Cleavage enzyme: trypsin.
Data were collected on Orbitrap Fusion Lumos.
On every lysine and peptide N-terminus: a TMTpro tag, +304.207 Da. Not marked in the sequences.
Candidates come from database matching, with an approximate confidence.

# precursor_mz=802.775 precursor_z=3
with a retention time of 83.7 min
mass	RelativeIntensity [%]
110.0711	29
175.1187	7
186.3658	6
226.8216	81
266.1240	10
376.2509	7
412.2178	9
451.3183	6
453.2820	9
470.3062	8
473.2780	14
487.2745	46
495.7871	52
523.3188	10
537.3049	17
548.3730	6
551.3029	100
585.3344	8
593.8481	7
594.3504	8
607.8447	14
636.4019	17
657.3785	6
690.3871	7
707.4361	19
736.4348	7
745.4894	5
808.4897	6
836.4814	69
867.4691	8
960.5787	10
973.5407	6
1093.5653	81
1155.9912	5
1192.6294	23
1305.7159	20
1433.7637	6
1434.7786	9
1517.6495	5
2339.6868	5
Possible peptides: {"AFLAEHQIVPESFYPVVR": "confident, 99%"}
Formula: C108[13C]7H173N25[15N]2O29; Monoisotopic mass: 2405.3068 Da; Share of listed intensity explained: 67%; Measured neutral mass: 2405.303 Da
Annotated peaks: y1 175.1187; y4 470.3062; y7 867.4691; y9 1093.5653; y10 1192.6294; y11 1305.7159; y12 1433.7637; b1 376.2509; b2 523.3188; b3 636.4019; b4 707.4361; b5 836.4814; b6 973.5407; b6++ 487.2745; b7++ 551.3029; b8++ 607.8447; b9++ 657.3785; y4-NH3 453.2820; a5 808.4897; HQ internal 266.1240; Imm-H 110.0711; y12 iso1 1434.7786